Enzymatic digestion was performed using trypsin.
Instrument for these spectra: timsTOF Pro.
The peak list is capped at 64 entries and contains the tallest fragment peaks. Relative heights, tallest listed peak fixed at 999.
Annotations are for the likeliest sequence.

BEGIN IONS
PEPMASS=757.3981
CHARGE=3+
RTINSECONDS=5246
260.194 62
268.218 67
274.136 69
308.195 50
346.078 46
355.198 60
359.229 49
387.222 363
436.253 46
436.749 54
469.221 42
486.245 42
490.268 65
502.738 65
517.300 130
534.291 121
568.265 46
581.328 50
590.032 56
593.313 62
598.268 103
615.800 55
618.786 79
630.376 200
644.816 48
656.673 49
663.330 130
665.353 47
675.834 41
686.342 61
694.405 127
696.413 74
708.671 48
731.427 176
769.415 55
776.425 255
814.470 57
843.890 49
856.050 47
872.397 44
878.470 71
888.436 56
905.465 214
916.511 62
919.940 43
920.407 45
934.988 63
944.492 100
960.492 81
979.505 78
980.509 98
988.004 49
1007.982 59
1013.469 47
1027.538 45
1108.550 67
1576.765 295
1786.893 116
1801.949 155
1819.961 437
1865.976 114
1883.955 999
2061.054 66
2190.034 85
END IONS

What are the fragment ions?
260.194 y2, 517.300 y4, 630.376 y5, 731.427 y6, 878.470 y7, 979.505 y8, 1108.550 y9, 675.834 y11 2+, 1576.765 y13, 1786.893 y15, 1883.955 y16, 387.222 b4, 581.328 b6, 694.405 b7, 1819.961 y16-CH4SO, 1865.976 y16-H2O, 359.229 a4, 308.195 int PPL, 534.291 int PPLPE, 598.268 int PEEIE, 663.330 int PPLPEE

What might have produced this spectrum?
ATITPPLPEEIETM[+15.9949]TLEQLK, 0.99

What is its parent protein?
Vitellogenin-like (LOC113039917, A0A6P6J7E6, Carassius auratus), residues 818 to 837 (other genes whose proteins hold it: 28).

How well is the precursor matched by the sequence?
Calculated m/z 757.3994 implies an error of -1.7 ppm.

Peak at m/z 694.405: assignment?
The signal at m/z 694.405 is annotated b7: the first 7 residues (ATITPPL), charge 1+.